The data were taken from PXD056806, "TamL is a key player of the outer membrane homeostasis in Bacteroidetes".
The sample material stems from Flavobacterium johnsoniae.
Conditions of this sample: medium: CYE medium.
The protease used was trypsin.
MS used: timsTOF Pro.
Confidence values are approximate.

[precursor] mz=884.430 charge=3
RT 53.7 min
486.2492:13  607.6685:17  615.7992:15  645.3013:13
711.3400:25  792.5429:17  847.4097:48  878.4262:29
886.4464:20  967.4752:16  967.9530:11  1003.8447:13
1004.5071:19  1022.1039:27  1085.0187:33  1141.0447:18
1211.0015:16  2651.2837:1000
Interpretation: IEKDTMGEVQVPADKYWGAQTER, 0.60 / none of these, 0.40
Neutral mass: 2650.268 Da
Fragment matches:
486.2492  b4
615.7992  b11++
711.3400  y12++
847.4097  y7
878.4262  p-H2O+++
967.4752  y17++
1141.0447  y20++
2651.2837  p